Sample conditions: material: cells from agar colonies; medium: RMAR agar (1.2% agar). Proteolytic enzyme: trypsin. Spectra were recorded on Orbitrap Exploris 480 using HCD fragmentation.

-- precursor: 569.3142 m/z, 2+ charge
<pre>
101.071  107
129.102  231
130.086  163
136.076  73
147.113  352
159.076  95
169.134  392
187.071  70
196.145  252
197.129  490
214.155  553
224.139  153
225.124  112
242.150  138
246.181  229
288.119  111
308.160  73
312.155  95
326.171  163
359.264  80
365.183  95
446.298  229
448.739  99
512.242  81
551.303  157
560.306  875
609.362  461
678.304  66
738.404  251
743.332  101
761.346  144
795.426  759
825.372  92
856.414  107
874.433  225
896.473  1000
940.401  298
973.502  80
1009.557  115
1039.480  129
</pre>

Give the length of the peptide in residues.
It has 10 residues.

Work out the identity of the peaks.
| m/z | ion |
|---|---|
| 101.071 | a1 |
| 129.102 | y1-H2O |
| 130.086 | y1-NH3 |
| 136.076 | immonium Y |
| 147.113 | y1 |
| 159.076 | int. TG |
| 187.071 | int. GE |
| 214.155 | a2 |
| 224.139 | b2-H2O |
| 225.124 | b2-NH3 |
| 242.150 | b2 |
| 246.181 | y2 |
| 288.119 | int. TGE |
| 326.171 | b3-NH3 |
| 359.264 | y3 |
| 446.298 | y4 |
| 448.739 | y8++ |
| 560.306 | prec-H2O++ |
| 609.362 | y5 |
| 738.404 | y6 |
| 761.346 | b7-H2O |
| 795.426 | y7 |
| 874.433 | b8-H2O |
| 896.473 | y8 |
| 973.502 | b9-H2O |
| 1009.557 | y9 |

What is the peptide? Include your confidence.
QLTGEYSLVK, secure, 99%